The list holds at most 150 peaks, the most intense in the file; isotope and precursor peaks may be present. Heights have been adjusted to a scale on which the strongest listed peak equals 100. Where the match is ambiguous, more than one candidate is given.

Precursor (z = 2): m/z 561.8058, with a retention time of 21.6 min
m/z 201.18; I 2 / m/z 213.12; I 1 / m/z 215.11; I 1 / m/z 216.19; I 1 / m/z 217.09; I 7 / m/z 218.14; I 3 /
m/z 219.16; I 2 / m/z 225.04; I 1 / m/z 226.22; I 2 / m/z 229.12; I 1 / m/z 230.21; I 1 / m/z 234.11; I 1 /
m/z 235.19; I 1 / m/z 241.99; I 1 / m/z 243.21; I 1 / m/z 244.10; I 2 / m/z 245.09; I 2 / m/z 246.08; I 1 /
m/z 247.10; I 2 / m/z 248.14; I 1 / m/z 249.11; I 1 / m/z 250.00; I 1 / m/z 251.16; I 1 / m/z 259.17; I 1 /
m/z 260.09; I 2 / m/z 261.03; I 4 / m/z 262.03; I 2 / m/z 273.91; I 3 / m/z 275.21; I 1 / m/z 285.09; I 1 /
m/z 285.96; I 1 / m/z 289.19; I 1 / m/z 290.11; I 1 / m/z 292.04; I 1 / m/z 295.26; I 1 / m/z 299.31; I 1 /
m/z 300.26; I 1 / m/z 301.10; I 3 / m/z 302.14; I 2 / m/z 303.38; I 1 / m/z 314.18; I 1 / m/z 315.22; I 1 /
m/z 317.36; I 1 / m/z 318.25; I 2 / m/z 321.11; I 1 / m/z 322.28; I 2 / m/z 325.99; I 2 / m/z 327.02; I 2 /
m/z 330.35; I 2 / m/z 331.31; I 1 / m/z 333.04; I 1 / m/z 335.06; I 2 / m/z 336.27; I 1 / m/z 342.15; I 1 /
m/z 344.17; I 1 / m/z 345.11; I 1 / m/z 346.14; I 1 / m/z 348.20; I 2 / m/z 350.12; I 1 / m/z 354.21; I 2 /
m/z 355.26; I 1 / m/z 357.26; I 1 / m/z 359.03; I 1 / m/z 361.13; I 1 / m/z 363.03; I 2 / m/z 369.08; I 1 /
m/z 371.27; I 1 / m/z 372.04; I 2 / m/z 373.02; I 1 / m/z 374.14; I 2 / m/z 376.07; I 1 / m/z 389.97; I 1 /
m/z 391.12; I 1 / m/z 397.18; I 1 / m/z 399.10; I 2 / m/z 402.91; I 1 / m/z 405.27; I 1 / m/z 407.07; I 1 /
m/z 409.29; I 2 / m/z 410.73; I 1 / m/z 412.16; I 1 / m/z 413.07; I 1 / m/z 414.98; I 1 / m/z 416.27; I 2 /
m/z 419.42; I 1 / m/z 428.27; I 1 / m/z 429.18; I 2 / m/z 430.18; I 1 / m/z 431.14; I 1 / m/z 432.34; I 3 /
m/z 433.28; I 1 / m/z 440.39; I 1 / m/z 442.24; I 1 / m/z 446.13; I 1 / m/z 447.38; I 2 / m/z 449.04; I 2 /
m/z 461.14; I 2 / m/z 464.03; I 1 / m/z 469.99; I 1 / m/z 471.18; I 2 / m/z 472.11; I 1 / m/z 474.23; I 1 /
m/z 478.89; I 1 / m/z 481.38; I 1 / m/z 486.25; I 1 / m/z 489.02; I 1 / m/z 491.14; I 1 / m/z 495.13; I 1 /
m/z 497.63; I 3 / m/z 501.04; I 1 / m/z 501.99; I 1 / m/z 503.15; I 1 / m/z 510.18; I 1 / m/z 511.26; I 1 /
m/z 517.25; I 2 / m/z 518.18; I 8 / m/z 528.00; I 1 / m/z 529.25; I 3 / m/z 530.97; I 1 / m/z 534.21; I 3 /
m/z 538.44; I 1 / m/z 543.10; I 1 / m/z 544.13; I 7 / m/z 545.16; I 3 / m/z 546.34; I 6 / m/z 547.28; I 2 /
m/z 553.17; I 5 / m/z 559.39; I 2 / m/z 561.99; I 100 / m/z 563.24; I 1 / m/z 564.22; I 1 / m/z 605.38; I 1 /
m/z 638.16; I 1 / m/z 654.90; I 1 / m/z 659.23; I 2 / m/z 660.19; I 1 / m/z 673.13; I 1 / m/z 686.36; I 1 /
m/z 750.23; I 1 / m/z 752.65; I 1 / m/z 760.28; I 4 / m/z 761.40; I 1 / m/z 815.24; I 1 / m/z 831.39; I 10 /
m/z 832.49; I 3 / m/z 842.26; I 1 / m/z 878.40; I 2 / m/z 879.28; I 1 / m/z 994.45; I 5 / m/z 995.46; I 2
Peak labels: y2 at 322.28, y3 at 409.29, y4 at 546.34, y5 at 659.23, y6 at 760.28, y7 at 831.39, y8 at 994.45, b2 at 292.04, b3 at 363.03, b3-H2O at 345.11, a3 at 335.06, parent-H2O++ at 553.17, y4 iso1 at 547.28, y5 iso1 at 660.19, y6 iso1 at 761.40, y7 iso1 at 832.49, y8 iso1 at 995.46
Proposed peptide: KYATIHSFR - near certain, 99%
Mods: none; Theoretical neutral mass: 1121.5982 Da; Error: -1.0 ppm; Explained intensity: 15%; Bonds covered: 7 of 8; Organism: Bacillus subtilis; Stretches of unproven order: F8-R9

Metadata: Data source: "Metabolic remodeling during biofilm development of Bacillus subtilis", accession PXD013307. The sample derives from Bacillus subtilis subsp. subtilis NCIB 3610 = ATCC 6051 = DSM 10. Conditions of this sample: strain: NCIB 3610; material: pellicle biofilm cells; time: 28 h. The proteins had been digested by trypsin. Ions fragmented via HCD. Fragments were measured at unit resolution, so match them within 0.5 m/z.